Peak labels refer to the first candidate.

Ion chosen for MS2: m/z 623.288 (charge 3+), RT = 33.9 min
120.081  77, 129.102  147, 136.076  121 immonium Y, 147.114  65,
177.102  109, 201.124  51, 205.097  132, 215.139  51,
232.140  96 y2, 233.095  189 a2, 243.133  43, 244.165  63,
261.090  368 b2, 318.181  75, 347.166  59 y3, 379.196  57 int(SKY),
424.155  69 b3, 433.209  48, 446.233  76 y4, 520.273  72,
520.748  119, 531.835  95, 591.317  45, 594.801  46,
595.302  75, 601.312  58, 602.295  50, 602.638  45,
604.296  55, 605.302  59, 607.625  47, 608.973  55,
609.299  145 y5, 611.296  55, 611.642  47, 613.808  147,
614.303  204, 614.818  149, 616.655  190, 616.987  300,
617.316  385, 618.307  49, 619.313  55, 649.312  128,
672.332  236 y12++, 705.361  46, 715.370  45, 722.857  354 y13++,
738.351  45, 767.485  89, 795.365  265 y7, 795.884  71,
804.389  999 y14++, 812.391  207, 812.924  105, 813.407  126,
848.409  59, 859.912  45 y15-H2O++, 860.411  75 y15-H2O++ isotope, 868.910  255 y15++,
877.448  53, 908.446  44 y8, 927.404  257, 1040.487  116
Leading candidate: MEYTGSKYIGEYVDGR
Match confidence: high, 99%
Lower-ranked matches: -
Chemical formula: C82H122N20O28S; Share of listed intensity explained: 43%; Bonds covered: 10 of 15; Precursor neutral mass: 1866.842 Da; Residues whose order the peaks leave open: G5-Y8, G10-E11, G15-R16

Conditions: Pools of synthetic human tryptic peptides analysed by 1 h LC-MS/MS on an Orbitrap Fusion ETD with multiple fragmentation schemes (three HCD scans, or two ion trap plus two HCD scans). Sample conditions: run type: standard. The peptide ions were fragmented by HCD. Origin: chemical peptide synthesis.